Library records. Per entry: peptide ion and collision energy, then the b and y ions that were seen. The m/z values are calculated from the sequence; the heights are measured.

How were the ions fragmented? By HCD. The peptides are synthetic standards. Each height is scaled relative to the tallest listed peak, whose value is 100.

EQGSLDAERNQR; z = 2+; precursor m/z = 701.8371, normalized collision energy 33
175.119 <17> <y1>
258.108 <8> <b2>
303.178 <7> <y2>
315.130 <1> <b3>
387.204 <100> <y6^2+>
417.220 <12> <y3>
444.718 <1> <y7^2+>
501.260 <2> <y8^2+>
630.273 <6> <b6>
637.316 <50> <y11^2+>
773.401 <19> <y6>
888.428 <1> <y7>
986.454 <2> <b9>
1100.497 <2> <b10>
1228.555 <8> <b11>

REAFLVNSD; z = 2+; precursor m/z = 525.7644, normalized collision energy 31
134.045 <8> <y1>
221.077 <40> <y2>
286.151 <2> <b2>
309.174 <1> <b5^2+>
335.120 <8> <y3>
357.188 <4> <b3>
459.246 <3> <b8^2+>
504.257 <29> <b4>
617.341 <100> <b5>
716.409 <77> <b6>
830.452 <50> <b7>

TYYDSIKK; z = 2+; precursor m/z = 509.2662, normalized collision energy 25
147.113 <5> <y1>
265.118 <30> <b2>
275.208 <3> <y2>
377.211 <4> <y6^2+>
428.182 <2> <b3>
458.742 <12> <y7^2+>
475.324 <6> <y4>
543.209 <2> <b4>
590.351 <12> <y5>
743.325 <1> <b6>
753.414 <100> <y6>
916.477 <6> <y7>

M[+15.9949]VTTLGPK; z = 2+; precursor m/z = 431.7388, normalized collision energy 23
244.166 <5> <y2>
247.111 <25> <b2>
301.187 <20> <y3>
308.687 <3> <y6^2+>
348.159 <4> <b3>
414.271 <4> <y4>
515.319 <12> <y5>
616.366 <100> <y6>
715.435 <13> <y7>

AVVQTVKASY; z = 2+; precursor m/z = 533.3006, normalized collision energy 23
171.113 <51> <b2>
182.081 <30> <y1>
269.113 <16> <y2>
270.181 <28> <b3>
340.150 <5> <y3>
398.240 <10> <b4>
398.714 <12> <y7^2+>
399.248 <3> <b8^2+>
442.764 <8> <b9^2+>
448.248 <100> <y8^2+>
468.245 <16> <y4>
497.782 <4> <y9^2+>
499.287 <9> <b5>
567.314 <22> <y5>
598.356 <7> <b6>
668.361 <75> <y6>
726.451 <2> <b7>
796.420 <65> <y7>
797.488 <18> <b8>
884.520 <28> <b9>
895.488 <57> <y8>

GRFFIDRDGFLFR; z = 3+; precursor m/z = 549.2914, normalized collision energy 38
175.119 <67> <y1>
214.130 <17> <b2>
322.187 <17> <y2>
361.198 <10> <b3>
435.271 <26> <y3>
446.743 <11> <b7^2+>
455.748 <100> <y7^2+>
504.257 <25> <b8^2+>
508.267 <36> <b4>
513.262 <9> <y8^2+>
532.767 <16> <b9^2+>
569.804 <29> <y9^2+>
582.340 <11> <y4>
606.301 <38> <b10^2+>
621.351 <17> <b5>
639.361 <59> <y5>
643.338 <50> <y10^2+>
662.844 <29> <b11^2+>
716.872 <65> <y11^2+>
736.378 <66> <b6>
754.388 <34> <y6>

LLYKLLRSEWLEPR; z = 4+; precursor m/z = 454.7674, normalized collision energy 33
136.589 <4> <y2^2+>
175.119 <29> <y1>
227.175 <14> <b2>
272.172 <100> <y2>
390.239 <1> <b3>
401.214 <26> <y3>
450.805 <2> <b7^2+>
476.277 <2> <y11^3+>
514.298 <12> <y4>
518.334 <2> <b4>
530.631 <4> <y12^3+>
536.780 <1> <y8^2+>
558.842 <19> <b9^2+>
568.326 <2> <y13^3+>
593.322 <7> <y9^2+>
631.418 <2> <b5>
649.864 <22> <y10^2+>
651.882 <12> <b10^2+>
700.378 <2> <y5>
708.424 <3> <b11^2+>
713.912 <18> <y11^2+>
744.502 <1> <b6>
795.444 <5> <y12^2+>
916.452 <1> <y7>
1116.678 <6> <b9>
1302.757 <3> <b10>